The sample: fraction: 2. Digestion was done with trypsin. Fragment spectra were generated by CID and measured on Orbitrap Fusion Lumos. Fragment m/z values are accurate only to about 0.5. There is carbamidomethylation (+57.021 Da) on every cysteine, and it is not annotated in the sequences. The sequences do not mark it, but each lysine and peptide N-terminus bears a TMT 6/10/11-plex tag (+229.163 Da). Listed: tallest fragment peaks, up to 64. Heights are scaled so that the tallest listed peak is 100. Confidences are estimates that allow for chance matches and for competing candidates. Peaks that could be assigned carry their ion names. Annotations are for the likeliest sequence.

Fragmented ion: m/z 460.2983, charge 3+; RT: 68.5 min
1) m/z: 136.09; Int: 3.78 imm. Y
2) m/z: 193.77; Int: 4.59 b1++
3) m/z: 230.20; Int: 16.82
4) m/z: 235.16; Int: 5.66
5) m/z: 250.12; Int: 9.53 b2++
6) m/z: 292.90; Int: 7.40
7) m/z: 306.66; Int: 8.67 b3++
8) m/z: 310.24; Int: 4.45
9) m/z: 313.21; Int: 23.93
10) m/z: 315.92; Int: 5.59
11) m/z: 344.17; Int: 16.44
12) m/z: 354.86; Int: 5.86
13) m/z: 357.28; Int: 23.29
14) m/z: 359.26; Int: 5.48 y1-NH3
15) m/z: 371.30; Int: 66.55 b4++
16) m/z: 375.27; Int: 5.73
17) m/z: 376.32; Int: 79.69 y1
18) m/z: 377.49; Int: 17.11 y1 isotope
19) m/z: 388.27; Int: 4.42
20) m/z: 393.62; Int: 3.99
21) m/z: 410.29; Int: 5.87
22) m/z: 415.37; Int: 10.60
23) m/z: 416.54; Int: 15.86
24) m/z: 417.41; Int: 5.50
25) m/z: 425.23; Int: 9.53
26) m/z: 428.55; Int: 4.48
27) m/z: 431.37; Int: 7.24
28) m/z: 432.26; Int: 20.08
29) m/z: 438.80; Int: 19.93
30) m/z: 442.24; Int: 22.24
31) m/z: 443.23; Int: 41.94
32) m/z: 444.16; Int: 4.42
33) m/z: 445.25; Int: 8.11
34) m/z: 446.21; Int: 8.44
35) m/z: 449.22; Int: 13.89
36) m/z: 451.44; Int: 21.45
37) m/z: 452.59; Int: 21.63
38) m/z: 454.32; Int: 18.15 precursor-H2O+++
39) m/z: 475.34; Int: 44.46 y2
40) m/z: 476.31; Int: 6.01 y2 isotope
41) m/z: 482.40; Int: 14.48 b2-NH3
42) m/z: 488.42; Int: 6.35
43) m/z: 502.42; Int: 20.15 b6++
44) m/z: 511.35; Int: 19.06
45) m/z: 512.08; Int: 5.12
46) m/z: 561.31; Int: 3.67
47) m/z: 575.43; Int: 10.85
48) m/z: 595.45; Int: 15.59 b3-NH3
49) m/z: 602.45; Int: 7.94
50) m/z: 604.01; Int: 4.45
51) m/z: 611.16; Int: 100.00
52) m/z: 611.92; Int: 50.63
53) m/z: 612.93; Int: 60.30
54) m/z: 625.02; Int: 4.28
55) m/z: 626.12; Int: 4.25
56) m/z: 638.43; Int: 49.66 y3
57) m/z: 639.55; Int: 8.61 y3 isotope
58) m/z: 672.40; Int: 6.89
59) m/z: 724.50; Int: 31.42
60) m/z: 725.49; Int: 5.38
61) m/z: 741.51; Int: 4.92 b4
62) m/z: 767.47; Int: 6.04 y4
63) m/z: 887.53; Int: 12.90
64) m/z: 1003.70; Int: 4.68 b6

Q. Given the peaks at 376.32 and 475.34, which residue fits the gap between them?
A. A residue mass of 99.07, that of valine (V), matches the observed gap of 99.02.

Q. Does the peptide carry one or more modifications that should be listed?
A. No, there is none to report.

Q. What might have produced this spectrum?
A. RLLEYVK
Probability: 99%

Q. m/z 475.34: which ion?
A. Identity of m/z 475.34: y2 - the last 2 residues (VK), charge 1+.

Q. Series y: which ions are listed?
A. y1, y2, y3 and y4.

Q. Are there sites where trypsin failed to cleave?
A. Yes; the enzyme missed 1, after R1.